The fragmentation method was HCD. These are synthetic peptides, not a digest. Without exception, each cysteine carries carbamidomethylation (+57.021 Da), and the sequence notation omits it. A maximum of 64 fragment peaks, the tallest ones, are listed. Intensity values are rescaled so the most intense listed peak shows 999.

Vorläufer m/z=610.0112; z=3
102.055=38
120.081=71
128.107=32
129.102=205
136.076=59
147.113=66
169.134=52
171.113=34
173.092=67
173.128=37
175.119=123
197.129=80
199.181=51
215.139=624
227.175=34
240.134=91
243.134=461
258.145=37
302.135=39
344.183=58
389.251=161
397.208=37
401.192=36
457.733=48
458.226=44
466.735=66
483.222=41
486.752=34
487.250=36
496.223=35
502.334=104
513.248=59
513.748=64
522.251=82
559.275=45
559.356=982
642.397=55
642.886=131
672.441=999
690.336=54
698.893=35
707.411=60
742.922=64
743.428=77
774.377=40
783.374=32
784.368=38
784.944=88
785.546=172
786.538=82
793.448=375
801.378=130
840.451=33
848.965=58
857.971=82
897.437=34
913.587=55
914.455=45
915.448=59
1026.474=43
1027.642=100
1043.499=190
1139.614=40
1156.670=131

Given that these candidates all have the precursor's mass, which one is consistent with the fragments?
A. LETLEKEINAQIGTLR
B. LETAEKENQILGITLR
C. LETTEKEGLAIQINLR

LETAEKENQILGITLR, labeled B. b and y ions with a match: 8 for A, 18 for B and 6 for C.

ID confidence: very strong, 99%
Identified fragments:
102.06 imm E
171.11 int(LG)
173.09 int(TA)
175.12 y(1)
199.18 int(IL-CO)
215.14 a(2)
227.18 int(IL)
240.13 int(EK-H2O)
243.13 b(2)
258.15 int(EK)
302.14 int(ETA)
344.18 b(3)
389.25 y(3)
397.21 b(4)-H2O
458.23 b(8)^2+
502.33 y(4)
513.25 b(9)-H2O^2+
513.75 b(9)-NH3^2+
522.25 b(9)^2+
559.36 y(5)
642.89 y(11)^2+
672.44 y(6)
698.89 y(12)-NH3^2+
707.41 y(12)^2+
742.92 y(13)^2+
743.43 y(13)^2+ isotope
784.37 b(7)-NH3
784.94 y(14)-NH3^2+
793.45 y(14)^2+
848.97 y(15)-H2O^2+
857.97 y(15)^2+
897.44 b(8)-H2O
913.59 y(8)
915.45 b(8)
1026.47 b(9)-NH3
1043.50 b(9)
1156.67 y(10)